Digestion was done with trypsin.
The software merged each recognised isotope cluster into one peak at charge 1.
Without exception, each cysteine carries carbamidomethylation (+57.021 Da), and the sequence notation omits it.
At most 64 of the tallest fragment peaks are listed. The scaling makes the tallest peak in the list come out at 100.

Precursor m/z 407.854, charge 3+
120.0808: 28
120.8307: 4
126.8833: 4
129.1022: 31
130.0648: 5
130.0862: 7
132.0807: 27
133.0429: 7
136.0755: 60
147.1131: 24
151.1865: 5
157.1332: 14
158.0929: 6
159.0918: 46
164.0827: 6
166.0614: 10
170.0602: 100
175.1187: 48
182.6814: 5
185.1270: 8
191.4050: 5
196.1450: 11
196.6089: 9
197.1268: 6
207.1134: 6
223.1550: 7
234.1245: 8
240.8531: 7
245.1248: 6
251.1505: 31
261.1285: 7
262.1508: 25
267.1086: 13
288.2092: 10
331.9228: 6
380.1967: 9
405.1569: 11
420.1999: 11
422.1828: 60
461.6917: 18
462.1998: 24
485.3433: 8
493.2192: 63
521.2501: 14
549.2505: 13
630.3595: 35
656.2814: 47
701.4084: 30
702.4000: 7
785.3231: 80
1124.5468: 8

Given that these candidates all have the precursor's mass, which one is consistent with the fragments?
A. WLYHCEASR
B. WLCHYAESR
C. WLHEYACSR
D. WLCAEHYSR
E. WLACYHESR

C, that is, WLHEYACSR.

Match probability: 99%
Peaks accounted for:
y6+: 785.3231
y4+: 493.2192
y3+: 422.1828
immonium Y: 136.0755
y1+: 175.1187
y5+: 656.2814
immonium W: 159.0918
int(LH): 251.1505
y2+: 262.1508
y7++: 461.6917
int(HE): 267.1086
y3-NH3+: 405.1569
immonium C(cam): 133.0429
int(LH-CO): 223.1550
y2-NH3+: 245.1248
y1-NH3+: 158.0929